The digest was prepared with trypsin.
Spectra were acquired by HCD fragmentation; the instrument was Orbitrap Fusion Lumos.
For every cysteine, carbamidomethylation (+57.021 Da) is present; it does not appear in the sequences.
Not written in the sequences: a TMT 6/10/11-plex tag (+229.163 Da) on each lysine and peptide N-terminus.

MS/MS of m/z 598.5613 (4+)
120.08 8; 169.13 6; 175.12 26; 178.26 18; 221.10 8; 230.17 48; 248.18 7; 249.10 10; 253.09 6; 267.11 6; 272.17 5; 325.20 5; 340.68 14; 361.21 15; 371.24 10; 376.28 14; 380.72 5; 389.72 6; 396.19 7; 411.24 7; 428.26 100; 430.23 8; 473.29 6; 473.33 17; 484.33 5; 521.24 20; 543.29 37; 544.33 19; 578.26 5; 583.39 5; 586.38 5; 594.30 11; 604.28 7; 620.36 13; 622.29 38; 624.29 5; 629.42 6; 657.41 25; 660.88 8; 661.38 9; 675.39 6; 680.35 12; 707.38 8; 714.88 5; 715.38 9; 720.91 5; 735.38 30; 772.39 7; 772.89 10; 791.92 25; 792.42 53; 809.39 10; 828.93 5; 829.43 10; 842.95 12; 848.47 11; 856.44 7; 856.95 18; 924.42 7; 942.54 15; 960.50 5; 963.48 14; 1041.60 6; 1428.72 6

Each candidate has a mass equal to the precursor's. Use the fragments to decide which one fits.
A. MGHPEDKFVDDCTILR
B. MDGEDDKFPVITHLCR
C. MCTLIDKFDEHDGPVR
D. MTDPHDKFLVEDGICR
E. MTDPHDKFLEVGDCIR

C, i.e. MCTLIDKFDEHDGPVR. b and y ion matches: 2 for A, 2 for B, 19 for C, 2 for D and 2 for E.

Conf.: high
Fragment matches: y4 = 428.26, tag ion = 230.17, b3 = 622.29, y5 = 543.29, b4 = 735.38, y1 = 175.12, b9++ = 791.92, b2 = 521.24, b1 = 361.21, b6 = 963.48, y6++ = 340.68, DKF internal = 620.36, y6 = 680.35, y11++ 13C = 772.89, y3 = 371.24, y7 = 809.39, EH-H2O internal = 249.10, b7++ 13C = 661.38, Imm-F = 120.08, b7++ = 660.88, a4 = 707.38, b3-H2O = 604.28, y7-H2O++ = 396.19, y8 = 924.42, y4-NH3 = 411.24, b10++ = 856.44, y11++ = 772.39, EH internal = 267.11, DK internal = 473.29, HD internal = 253.09, y10++ = 714.88, y12++ = 828.93, IDK internal = 586.38